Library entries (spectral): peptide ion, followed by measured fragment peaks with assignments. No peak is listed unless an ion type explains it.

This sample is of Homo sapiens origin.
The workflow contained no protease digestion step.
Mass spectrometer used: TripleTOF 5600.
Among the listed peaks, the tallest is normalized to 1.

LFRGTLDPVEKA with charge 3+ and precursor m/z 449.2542
169.1290 = 0.030 <internal-PV-CO> | 197.1300 = 0.055 <internal-PV> | 218.1470 = 0.078 <y2> | 229.1140 = 0.037 <internal-LD> | 233.1650 = 0.040 <a2> | 240.1360 = 0.122 <internal-EK-H2O> | 258.1470 = 0.032 <internal-EK> | 261.1590 = 0.031 <b2> | 272.1600 = 0.343 <y5++> | 326.1660 = 0.055 <internal-LDP>
347.1970 = 0.131 <y3> | 402.2170 = 0.114 <b7++> | 446.2590 = 0.096 <y4> | 543.2980 = 0.340 <y10++> | 543.3180 = 0.326 <y5> | 547.3370 = 0.099 <a5> | 557.3120 = 0.071 <b5-H2O> | 575.3270 = 0.192 <b5> | 616.8430 = 0.042 <y11++> | 658.3480 = 0.097 <y6>
660.4190 = 0.197 <a6> | 688.4100 = 0.156 <b6> | 785.4350 = 0.056 <b7-H2O> | 803.4410 = 1.000 <b7> | 900.4850 = 0.042 <b8>
How sure: 99%

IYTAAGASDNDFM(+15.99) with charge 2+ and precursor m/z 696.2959
120.0810 = 0.313 <F immonium> | 136.0780 = 0.333 <Y immonium> | 277.1490 = 0.436 <b2> | 313.1210 = 1.000 <y2> | 345.1040 = 0.391 <internal-DND> | 360.1900 = 0.393 <b3-H2O> | 378.2070 = 0.281 <b3> | 428.1460 = 0.288 <y3> | 431.2300 = 0.285 <b4-H2O> | 432.1420 = 0.346 <internal-SDND>
520.2760 = 0.297 <b5> | 559.2880 = 0.548 <b6-H2O> | 630.3440 = 0.401 <b7-H2O> | 648.3400 = 0.372 <b7> | 657.2200 = 0.249 <y5> | 687.2880 = 0.314 <parent-H2O++> | 717.3590 = 0.265 <b8-H2O> | 744.2390 = 0.972 <y6> | 850.3970 = 0.293 <b9> | 872.3150 = 0.333 <y8>
943.3240 = 0.340 <y9> | 1014.3860 = 0.416 <y10> | 1061.4600 = 0.563 <b11-H2O> | 1079.4800 = 0.565 <b11> | 1115.4380 = 0.214 <y11> | 1208.5370 = 0.586 <b12-H2O> | 1226.5150 = 0.221 <b12>
How sure: 99%